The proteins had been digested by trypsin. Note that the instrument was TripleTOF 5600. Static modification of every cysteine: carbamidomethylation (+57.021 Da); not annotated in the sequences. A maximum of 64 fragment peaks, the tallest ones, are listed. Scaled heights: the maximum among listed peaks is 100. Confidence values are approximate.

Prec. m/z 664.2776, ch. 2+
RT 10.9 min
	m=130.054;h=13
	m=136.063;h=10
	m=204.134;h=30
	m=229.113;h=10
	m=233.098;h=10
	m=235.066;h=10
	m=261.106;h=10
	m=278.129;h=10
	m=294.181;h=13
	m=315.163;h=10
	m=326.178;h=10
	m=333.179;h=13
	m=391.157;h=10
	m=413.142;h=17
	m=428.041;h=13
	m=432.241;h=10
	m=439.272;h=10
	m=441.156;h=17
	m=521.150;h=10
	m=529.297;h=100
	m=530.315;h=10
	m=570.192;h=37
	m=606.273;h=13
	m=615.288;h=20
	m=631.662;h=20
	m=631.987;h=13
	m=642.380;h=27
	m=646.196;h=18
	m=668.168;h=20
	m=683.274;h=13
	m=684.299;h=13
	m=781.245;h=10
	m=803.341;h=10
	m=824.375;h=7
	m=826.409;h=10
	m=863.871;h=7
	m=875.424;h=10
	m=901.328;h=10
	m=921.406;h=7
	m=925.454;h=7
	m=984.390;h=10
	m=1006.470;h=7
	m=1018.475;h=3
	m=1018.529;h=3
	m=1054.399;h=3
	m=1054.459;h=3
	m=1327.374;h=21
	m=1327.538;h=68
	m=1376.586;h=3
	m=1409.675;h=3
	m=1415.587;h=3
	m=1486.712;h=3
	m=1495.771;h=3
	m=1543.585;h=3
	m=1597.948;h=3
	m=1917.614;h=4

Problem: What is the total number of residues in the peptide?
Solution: The peptide is 11 residues long.

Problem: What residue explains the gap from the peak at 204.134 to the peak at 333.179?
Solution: Gap 129.045: glutamate (E), residue mass 129.043.

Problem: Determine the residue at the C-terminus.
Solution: Residue: lysine (K).

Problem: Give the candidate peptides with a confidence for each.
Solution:
1. EMS[Phospho]EELPVEGK, 99%

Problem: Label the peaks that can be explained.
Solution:
ion	m/z
y5	529.297
y2	204.134
y6	642.380
precursor-H3PO4 2+	615.288
b5-H2O	668.168
y3	333.179
y3-H2O	315.163
a2	233.098
y4	432.241
b6-H2O	781.245

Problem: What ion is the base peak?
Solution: Identity of m/z 529.297: y5 - the last 5 residues (PVEGK), charge 1+.

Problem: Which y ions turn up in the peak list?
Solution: y2, y3, y4, y5 and y6.

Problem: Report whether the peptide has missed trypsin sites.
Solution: Count: 0.

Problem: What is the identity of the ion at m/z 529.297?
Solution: m/z 529.297 = y5; the last 5 residues (PVEGK), charge 1+.